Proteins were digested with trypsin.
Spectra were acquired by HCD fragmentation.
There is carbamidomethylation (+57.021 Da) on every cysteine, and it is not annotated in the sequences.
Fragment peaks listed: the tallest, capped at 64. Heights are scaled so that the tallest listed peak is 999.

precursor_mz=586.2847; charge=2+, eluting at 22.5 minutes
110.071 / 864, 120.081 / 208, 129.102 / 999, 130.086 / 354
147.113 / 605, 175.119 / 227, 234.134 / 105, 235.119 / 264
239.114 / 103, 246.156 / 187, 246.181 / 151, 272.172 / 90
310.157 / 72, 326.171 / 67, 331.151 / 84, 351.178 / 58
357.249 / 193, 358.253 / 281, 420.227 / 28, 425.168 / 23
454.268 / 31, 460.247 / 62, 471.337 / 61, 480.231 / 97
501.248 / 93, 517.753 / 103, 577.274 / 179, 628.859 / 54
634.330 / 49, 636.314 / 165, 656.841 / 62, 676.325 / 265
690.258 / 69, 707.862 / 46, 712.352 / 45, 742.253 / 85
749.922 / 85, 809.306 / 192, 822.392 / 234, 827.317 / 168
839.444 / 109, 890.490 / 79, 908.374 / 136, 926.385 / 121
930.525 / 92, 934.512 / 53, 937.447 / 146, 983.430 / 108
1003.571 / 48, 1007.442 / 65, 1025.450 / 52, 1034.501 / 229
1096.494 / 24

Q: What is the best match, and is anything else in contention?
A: HPNMMTDVVK
Estimated confidence: 99%
Other contenders: none

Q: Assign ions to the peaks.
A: y1-18 (129.10) | immonium H (110.07) | y1 (147.11) | y1-17 (130.09) | b2 (235.12) | y9 (1034.50) | b7-18 (809.31) | prec-18^2 (577.27) | b7 (827.32) | y2 (246.18) | y8 (937.45) | b8-18 (908.37) | b8 (926.39) | y9^2 (517.75) | b3-18 (331.15) | int PNMMTD (690.26) | b9-18 (1007.44) | b9 (1025.45)

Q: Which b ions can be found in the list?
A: b2, b7, b8 and b9.

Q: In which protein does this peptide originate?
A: Protein diaphanous homolog 3 (DIAPH3, Q9NSV4), residues 281 to 290.

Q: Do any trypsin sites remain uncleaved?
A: No missed cleavages.

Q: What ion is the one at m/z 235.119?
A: The identity of the m/z 235.119 peak is b2: the first 2 residues (HP), charge 1+.